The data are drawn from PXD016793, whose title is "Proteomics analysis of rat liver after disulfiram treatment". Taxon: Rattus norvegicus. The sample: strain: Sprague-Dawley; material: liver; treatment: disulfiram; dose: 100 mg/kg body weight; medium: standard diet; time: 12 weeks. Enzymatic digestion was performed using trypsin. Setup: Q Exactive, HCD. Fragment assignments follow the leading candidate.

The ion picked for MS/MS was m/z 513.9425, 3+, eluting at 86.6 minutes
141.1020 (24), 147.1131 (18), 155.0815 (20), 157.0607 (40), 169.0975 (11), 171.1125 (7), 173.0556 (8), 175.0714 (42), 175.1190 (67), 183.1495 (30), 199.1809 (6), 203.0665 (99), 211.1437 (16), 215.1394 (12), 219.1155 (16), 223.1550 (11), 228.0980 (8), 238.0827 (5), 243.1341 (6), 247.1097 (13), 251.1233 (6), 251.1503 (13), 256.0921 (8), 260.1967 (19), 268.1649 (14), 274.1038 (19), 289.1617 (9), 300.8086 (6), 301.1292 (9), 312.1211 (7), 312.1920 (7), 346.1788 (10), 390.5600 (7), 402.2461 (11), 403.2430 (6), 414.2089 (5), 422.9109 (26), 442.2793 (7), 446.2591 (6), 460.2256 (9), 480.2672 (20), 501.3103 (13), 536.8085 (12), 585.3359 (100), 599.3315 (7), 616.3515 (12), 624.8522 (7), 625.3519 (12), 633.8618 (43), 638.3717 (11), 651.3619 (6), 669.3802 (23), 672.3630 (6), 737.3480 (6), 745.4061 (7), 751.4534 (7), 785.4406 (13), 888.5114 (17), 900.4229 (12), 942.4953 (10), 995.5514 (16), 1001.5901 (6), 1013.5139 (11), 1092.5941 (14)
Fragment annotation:
- 175.12: y1 +R
- 616.35: y5
- 480.27: y8^2 +TLE
- 536.81: y9^2 +L
- 585.34: y10^2 +P
- 633.86: y11^2 +P
- 422.91: y11^3
- 669.38: y12^2 +A
- 203.07: b2 +SD
- 274.10: b3 +A
- 599.33: y5-NH3
- 942.50: y8-NH3
- 624.85: y11-H2O^2
- 625.35: y11-NH3^2
- 256.09: b3-H2O
- 175.07: a2
- 141.10: AP-CO internal
- 169.10: AP internal
- 171.11: GI internal
- 183.15: PL-CO internal
- 211.14: PL internal
- 215.14: LT internal
- 243.13: LE internal
- 312.19: PLT internal
Candidate peptides:
* SDAPPLTLEGIRDR, 0.99
PTMs: none
Formula: C65H110N20O23
Error: +0.3 ppm
Share of listed intensity explained: 59%
Cleavages seen: 7 of 13
Taxon: Rattus norvegicus
Termini: one end was not made by the enzyme
Residues whose order the peaks leave open: S1-D2, T7-E9, G10-D13